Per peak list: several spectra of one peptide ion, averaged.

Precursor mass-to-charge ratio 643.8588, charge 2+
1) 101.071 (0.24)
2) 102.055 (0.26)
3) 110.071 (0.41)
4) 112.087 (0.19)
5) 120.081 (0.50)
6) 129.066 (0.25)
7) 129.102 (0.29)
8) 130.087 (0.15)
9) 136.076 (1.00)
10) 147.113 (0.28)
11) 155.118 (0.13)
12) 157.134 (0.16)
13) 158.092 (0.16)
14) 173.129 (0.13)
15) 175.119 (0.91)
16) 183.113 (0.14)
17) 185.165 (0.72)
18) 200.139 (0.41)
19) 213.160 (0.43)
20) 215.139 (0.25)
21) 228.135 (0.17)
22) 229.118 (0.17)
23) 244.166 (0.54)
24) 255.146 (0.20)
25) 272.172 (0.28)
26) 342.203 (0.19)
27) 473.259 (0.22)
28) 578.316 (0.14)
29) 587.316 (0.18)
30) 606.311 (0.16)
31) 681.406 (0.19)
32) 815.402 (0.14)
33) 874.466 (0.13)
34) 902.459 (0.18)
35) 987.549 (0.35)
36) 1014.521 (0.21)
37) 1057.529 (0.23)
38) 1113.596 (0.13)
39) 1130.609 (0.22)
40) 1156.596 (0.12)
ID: LVTSWLSDLPR
Certainty: 99%
Modified residues: none
Molecular formula: C59H95N15O17
Calculated monoisotopic mass: 1285.7030 Da
Residues the ladder does not order: L1-V2, T3-W5, L6-D8
Matched peaks:
* 112.087 = imm. R-17
* 158.092 = y1-17
* 175.119 = y1
* 185.165 = a2
* 213.160 = b2
* 255.146 = y2-17
* 272.172 = y2
* 578.316 = y10-18^2
* 587.316 = b5
* 874.466 = a8
* 902.459 = b8
* 1057.529 = y9-17
* 1156.596 = y10-17

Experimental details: Taxonomy: Escherichia coli. Precursor fragmentation: HCD.